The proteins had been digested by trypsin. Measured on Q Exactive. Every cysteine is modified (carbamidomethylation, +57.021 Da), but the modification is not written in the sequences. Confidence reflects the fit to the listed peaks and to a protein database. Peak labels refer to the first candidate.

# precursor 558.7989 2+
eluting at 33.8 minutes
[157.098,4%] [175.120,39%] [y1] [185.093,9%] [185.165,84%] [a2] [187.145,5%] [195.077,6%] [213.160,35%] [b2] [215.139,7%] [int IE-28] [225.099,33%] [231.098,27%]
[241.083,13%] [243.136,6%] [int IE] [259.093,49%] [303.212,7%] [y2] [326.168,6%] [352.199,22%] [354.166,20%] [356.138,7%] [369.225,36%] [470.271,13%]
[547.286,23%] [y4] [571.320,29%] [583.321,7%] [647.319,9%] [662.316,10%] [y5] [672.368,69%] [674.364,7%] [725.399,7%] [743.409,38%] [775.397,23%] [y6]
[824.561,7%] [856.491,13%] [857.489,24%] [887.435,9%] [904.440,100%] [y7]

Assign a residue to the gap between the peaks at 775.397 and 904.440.
The match is glutamate (E): gap 129.043, residue mass 129.043.

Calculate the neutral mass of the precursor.
M = (m/z − 1.00728) × 2 = 1115.583 Da.

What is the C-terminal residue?
Arginine, i.e. R.

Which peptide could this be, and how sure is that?
VIEIDDEKR
Estimated confidence: 99%

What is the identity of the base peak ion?
mz=904.440; ion=y7; description=the last 7 residues (EIDDEKR), charge 1+

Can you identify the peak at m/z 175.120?
The identity of the m/z 175.120 peak is y1: the last residue (R), charge 1+.